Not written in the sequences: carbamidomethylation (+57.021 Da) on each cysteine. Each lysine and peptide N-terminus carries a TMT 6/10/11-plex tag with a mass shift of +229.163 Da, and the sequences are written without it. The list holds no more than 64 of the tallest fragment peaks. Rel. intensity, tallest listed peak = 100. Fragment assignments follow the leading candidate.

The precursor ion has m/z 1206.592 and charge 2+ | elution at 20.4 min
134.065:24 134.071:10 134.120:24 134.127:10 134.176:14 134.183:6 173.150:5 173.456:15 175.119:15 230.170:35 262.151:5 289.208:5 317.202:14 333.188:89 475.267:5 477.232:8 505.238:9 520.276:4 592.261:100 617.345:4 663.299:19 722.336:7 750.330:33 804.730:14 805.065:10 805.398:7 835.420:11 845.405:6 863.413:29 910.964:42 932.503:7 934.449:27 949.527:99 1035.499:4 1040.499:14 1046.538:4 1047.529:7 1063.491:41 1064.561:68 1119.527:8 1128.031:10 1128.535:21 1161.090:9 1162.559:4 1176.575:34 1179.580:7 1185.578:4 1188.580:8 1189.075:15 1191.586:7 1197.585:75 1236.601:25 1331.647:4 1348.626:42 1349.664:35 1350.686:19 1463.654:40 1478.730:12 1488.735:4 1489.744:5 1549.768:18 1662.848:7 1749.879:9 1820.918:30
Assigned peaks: 175.119 [y1] | 230.170 [cleaved tag] | 262.151 [y2] | 289.208 [a1] | 317.202 [b1] | 333.188 [y3] | 477.232 [b2] | 505.238 [y5] | 592.261 [b3] | 617.345 [int DKSG] | 663.299 [b4] | 722.336 [a5] | 750.330 [b5] | 835.420 [a6] | 845.405 [b6-H2O] | 863.413 [b6] | 910.964 [b13 2+] | 932.503 [y7-NH3] | 934.449 [b7] | 949.527 [y7] | 1035.499 [a8] | 1040.499 [b16 2+] | 1046.538 [y8-H2O] | 1047.529 [y8-NH3] | 1063.491 [b8] | 1064.561 [y8] | 1119.527 [b18 2+] | 1162.559 [y9-NH3] | 1176.575 [b9] | 1179.580 [y9] | 1197.585 [precursor-H2O 2+] | 1236.601 [y10] | 1348.626 [b11] | 1463.654 [b12] | 1478.730 [y12] | 1549.768 [y13] | 1662.848 [y14] | 1749.879 [y15] | 1820.918 [b13]
Top candidate: SCDASLAELGDDKSGDASR (99%)
Intensity explained: 78% | Bond coverage: 17 of 18 | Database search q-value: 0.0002 | Source protein: A-kinase anchor protein 3 (AKAP3, O75969) | Species: Homo sapiens | Neutral mass: 2411.169 Da

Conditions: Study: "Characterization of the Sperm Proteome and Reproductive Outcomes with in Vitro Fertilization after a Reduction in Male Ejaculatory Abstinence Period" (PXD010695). Sample from Homo sapiens. Recorded for this sample: material: sperm from semen; clinical group: normal. Digestion protease: trypsin. Acquired on Orbitrap Fusion with HCD.